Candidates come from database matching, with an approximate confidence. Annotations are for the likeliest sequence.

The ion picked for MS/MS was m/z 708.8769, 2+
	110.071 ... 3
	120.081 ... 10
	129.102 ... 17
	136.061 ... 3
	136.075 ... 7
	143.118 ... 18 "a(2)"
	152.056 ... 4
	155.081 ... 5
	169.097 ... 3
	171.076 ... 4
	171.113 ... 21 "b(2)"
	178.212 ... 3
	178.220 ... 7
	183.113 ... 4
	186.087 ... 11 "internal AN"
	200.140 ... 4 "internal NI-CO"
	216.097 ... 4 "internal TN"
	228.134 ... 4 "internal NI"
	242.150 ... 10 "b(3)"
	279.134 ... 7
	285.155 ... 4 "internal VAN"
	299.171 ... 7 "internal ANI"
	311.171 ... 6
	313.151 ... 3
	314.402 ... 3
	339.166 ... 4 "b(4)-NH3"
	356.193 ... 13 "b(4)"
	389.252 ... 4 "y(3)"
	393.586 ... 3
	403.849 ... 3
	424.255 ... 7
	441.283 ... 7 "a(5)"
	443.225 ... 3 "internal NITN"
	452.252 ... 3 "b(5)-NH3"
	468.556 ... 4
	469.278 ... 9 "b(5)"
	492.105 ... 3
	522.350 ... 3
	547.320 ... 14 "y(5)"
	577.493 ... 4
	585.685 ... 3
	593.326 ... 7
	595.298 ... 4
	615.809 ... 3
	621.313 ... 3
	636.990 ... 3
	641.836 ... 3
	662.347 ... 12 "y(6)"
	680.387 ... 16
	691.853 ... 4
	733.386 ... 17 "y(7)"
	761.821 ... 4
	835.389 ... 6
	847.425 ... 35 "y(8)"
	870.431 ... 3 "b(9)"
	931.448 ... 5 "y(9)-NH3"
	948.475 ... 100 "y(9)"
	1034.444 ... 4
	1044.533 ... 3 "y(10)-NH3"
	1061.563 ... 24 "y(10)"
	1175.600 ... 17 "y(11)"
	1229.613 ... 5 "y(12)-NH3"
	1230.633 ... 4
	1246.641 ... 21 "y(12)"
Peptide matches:
1) AVANITNADSATRL, 99%
PTMs: none
Formula: C58H101N19O22
Calculated mass: 1415.7369 Da
Precursor error: +1.7 ppm
Explained intensity: 68%
Protein match: Stomatin (STOM, P27105)
Observed mass: 1415.739 Da
Order not fixed by the main ion series: A1-V2, S10-A11, T12-L14

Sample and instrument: In terms of species, the sample is from Homo sapiens. Recorded for this sample: extract: HLA-I bound peptides (immunoprecipitation). The samples were not digested with a protease. Mass spectrometer Orbitrap Fusion Lumos, fragmentation HCD.